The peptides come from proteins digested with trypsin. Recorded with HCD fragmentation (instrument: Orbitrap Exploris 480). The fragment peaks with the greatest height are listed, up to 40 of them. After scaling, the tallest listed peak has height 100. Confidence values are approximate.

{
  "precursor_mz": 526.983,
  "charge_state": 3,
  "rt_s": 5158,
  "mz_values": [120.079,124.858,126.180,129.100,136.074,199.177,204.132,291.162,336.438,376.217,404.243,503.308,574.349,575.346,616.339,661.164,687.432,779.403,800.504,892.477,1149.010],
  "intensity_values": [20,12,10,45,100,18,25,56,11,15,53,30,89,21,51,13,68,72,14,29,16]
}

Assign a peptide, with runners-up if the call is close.
M(+15.99)KVVAAYLLAVLSGK (prob. 99%)

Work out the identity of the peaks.
Imm-Y at 136.07 | y6 at 574.35 | b7 at 779.40 | y7 at 687.43 | y3 at 291.16 | y4 at 404.24 | b6 at 616.34 | y1-H2O at 129.10 | y5 at 503.31 | b8 at 892.48 | y2 at 204.13

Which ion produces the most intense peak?
The ion at m/z 136.074 is Imm-Y, corresponding to the immonium ion of tyrosine.

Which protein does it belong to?
Large ribosomal subunit protein P2y (RPP2B, Q9SLF7), residues 1 to 15 (other genes whose proteins hold it: 3).

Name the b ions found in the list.
b6, b7 and b8.

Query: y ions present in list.
y2, y3, y4, y5, y6 and y7.